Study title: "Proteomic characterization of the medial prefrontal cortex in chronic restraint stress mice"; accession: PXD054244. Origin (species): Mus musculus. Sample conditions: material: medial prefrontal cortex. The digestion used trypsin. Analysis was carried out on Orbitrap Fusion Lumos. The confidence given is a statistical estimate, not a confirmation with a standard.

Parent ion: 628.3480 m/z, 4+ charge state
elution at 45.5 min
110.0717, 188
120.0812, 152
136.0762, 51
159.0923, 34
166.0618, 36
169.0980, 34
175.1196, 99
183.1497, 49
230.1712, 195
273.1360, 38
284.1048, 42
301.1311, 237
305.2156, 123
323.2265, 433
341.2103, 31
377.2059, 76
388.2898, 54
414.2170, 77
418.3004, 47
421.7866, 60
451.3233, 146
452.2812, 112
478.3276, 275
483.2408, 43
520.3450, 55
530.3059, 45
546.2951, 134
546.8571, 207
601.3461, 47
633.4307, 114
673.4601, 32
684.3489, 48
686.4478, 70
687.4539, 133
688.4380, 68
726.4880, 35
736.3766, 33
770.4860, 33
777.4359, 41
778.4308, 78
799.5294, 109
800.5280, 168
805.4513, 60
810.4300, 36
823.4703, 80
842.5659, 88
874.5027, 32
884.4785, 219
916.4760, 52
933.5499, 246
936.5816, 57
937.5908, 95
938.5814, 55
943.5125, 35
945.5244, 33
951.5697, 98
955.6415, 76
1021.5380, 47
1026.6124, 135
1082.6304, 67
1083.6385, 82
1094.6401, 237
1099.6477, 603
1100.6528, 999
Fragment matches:
- 884.4785: y8
- 120.0812: immonium F
- 546.2951: y14+++
- 305.2156: cleaved tag
- 452.2812: b1
- 175.1196: y1
- 916.4760: y16-NH3++
- 684.3489: y12++
- 1021.5380: y18-NH3++
- 601.3461: y6
- 530.3059: y5
- 810.4300: y14-NH3++
- 159.0923: immonium W
- 874.5027: b5
Interpretation: [+304.2071]-FPIPDLRPDRDPWAGQAVR, 0.90
Monoisotopic mass: 2509.3515 Da | Intensity explained: 16% | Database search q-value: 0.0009 | Taxon: Mus musculus | Observed mass: 2509.363 Da | Stretches of unproven order: P2-D5, L6-R7, P8-D11, P12-W13, G15-V18